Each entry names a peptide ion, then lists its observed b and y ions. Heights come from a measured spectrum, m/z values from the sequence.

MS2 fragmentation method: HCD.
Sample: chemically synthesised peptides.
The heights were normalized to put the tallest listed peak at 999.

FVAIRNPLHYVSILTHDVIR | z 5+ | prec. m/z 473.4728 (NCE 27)
175.119	216	y1
247.144	395	b2
320.182	902	y5²⁺
370.706	189	y6²⁺
387.271	272	y3
427.248	252	y7²⁺
484.937	999	y12³⁺
502.298	797	y4
524.806	353	b9²⁺
527.306	893	y9²⁺
576.840	771	y10²⁺
639.357	430	y5
658.372	878	y11²⁺
726.902	831	y12²⁺
740.405	461	y6
853.489	208	y7

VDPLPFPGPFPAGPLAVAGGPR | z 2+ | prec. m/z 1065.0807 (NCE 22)
175.119	19	y1
272.172	19	y2
312.155	87	b3
329.193	20	y3
386.215	18	y4
425.239	157	b4
457.252	50	y5
522.292	53	b5
669.361	268	b6
730.904	465	y16²⁺
766.413	22	b7
823.435	29	b8
852.965	999	y18²⁺
894.516	42	y10
958.033	498	y20²⁺
1062.605	72	y12
1067.556	42	b10
1306.727	44	y14
1363.748	35	y15
1460.801	280	y16
1704.922	77	y18

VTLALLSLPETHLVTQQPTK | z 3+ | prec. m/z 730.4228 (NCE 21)
147.113	8	y1
201.123	118	b2
314.207	54	b3
345.213	18	y3
385.245	197	b4
473.272	15	y4
498.329	211	b5
526.298	6	y9²⁺
576.822	10	y10²⁺
601.330	8	y5
611.413	159	b6
641.344	9	y11²⁺
689.870	524	y12²⁺
698.445	40	b7
702.378	38	y6
744.445	6	b14²⁺
746.412	313	y13²⁺
789.928	999	y14²⁺
801.446	12	y7
811.529	25	b8
846.470	859	y15²⁺
903.012	481	y16²⁺
914.531	6	y8
938.531	315	y17²⁺
995.073	233	y18²⁺
1045.596	40	y19²⁺
1051.589	8	y9
1378.733	11	y12

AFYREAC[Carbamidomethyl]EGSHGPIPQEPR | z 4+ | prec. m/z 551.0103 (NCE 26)
175.119	16	y1
219.113	114	b2
272.172	218	y2
313.666	389	y5²⁺
334.164	5	b5²⁺
369.682	16	b6²⁺
401.214	75	y3
447.246	6	y8²⁺
449.697	25	b7²⁺
455.860	8	b12³⁺
488.210	15	b13³⁺
488.561	29	y13³⁺
512.240	17	y14³⁺
514.219	15	b8²⁺
515.775	27	y9²⁺
525.905	7	b14³⁺
529.273	136	y4
538.277	8	b4
587.802	80	y11²⁺
607.288	49	y16³⁺
626.326	368	y5
652.323	91	y12²⁺
654.775	29	b11²⁺
661.643	999	y17³⁺
667.320	21	b5
683.286	179	b12²⁺
710.666	220	y18³⁺
731.812	48	b13²⁺
732.338	98	y13²⁺
738.357	71	b6
788.354	476	b14²⁺
836.462	42	y7
893.484	52	y8
898.388	30	b7
900.910	22	b16²⁺
1027.430	5	b8